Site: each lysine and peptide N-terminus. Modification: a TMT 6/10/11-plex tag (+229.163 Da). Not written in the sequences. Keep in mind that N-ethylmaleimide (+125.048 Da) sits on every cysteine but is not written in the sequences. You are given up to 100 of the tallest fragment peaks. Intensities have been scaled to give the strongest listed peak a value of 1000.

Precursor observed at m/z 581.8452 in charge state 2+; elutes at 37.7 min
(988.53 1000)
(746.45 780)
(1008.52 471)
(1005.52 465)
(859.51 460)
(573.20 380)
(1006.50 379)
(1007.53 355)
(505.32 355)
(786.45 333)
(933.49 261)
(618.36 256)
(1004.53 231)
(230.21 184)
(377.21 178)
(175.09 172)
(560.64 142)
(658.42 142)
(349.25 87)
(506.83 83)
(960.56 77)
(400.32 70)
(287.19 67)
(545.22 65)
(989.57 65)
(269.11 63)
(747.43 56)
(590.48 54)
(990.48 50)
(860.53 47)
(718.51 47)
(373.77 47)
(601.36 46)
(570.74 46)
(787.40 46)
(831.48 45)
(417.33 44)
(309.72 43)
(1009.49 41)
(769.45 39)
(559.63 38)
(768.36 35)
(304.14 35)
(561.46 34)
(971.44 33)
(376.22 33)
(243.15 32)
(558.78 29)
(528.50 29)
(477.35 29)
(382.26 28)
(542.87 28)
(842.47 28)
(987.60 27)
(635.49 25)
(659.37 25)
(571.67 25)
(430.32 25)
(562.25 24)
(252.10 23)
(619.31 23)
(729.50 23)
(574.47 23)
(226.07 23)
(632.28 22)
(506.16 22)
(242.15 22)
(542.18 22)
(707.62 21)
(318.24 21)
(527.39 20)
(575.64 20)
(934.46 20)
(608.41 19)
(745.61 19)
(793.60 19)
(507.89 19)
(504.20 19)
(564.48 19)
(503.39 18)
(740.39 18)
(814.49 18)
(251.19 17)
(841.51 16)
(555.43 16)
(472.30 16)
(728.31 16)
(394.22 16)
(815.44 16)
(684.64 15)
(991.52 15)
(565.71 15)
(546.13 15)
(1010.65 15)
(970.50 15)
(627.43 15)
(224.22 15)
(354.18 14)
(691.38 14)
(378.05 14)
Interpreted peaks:
175.09	y1
304.14	y2
417.33	y3
545.22	y4
658.42	y5
786.45	y6
377.21	b1
505.32	b2
618.36	b3
746.45	b4
859.51	b5
988.53	b6
287.19	y2-NH3
768.36	y6-H2O
769.45	y6-NH3
601.36	b3-NH3
729.50	b4-NH3
842.47	b5-NH3
971.44	b6-NH3
349.25	a1
477.35	a2
831.48	a5
960.56	a6
573.20	precursor-H2O^2
378.05	b1 iso1
506.16	b2 iso1
546.13	y4 iso1
619.31	b3 iso1
659.37	y5 iso1
747.43	b4 iso1
787.40	y6 iso1
860.53	b5 iso1
989.57	b6 iso1
Candidate: FQLQIER
Probability correct: 99%
Modified residues: only the fixed ones; Formula: C50[13C]4H88N13[15N]O14; Calculated mass: 1161.6709 Da; Mass error: +4.3 ppm; Share of listed intensity explained: 55%; Cleavages seen: 6 of 6; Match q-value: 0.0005; Precursor neutral mass: 1161.676 Da

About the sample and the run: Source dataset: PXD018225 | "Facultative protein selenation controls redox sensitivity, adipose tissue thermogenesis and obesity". The sample originates from Mus musculus. The protease used was trypsin. Acquired on LTQ Orbitrap Velos with CID. Fragment m/z values are accurate only to about 0.5.